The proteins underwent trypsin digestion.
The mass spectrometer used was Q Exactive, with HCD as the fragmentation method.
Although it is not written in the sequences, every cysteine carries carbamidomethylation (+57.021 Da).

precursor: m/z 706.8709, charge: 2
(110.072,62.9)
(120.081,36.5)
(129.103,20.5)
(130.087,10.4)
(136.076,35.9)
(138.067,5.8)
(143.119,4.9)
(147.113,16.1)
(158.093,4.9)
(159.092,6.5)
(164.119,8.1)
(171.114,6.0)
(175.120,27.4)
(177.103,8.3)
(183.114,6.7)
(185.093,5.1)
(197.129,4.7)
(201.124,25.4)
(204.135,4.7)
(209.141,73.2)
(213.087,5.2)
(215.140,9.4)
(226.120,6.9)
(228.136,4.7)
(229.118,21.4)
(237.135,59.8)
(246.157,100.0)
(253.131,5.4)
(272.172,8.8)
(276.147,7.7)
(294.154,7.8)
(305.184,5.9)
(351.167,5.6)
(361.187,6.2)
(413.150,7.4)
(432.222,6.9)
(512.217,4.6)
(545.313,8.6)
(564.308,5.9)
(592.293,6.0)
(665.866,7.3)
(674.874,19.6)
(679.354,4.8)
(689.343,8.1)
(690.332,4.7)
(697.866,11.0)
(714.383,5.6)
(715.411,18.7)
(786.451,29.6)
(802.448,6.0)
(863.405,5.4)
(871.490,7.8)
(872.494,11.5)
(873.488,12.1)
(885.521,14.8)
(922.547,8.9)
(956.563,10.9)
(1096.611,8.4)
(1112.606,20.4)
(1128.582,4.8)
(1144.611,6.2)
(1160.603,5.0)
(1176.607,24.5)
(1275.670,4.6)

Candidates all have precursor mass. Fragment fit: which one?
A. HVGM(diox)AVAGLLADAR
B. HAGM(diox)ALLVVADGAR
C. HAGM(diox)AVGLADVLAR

A, HVGM(diox)AVAGLLADAR. Ion types: b and y; matched: 12 for A, 3 for B and 3 for C.

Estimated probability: 0.90
Peaks accounted for:
- 110.072: imm H
- 143.119: int(AV-CO)
- 158.093: y1-NH3+
- 171.114: int(AV)
- 175.120: y1+
- 209.141: a2+
- 228.136: int(VAG)
- 237.135: b2+
- 246.157: y2+
- 276.147: b3-H2O+
- 294.154: b3+
- 361.187: y3+
- 432.222: y4+
- 697.866: precursor-H2O++
- 715.411: y7+
- 786.451: y8+
- 885.521: y9+
- 956.563: y10+
- 1176.607: y12+
- 1275.670: y13+